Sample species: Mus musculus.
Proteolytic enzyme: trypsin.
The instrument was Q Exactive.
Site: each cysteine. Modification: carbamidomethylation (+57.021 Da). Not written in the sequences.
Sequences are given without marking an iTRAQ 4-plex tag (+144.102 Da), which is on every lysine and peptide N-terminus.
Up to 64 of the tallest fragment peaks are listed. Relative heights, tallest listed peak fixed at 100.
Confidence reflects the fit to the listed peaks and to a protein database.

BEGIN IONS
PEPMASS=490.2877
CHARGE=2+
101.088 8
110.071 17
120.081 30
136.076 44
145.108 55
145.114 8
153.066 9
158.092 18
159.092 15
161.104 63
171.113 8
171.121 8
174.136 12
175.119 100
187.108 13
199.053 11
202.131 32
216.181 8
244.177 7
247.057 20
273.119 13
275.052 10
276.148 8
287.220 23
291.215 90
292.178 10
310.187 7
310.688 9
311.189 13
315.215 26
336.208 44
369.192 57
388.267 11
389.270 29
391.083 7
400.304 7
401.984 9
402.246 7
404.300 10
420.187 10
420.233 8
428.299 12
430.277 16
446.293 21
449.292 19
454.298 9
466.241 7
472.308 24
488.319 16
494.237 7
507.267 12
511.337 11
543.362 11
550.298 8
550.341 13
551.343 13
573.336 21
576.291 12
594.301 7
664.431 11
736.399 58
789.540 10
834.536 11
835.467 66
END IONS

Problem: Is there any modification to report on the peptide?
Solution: No.

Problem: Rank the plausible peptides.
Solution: VSVLFDR
Est. probability: 0.90
Next best: none found

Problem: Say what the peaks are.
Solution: 120.081 [immonium F]; 145.108 [tag ion]; 158.092 [y1-NH3]; 175.119 [y1]; 216.181 [a1]; 244.177 [b1]; 273.119 [y2-NH3]; 420.187 [y3-NH3]; 430.277 [b3]; 543.362 [b4]; 550.298 [y4]; 736.399 [y6]

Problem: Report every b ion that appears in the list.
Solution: b1, b3 and b4.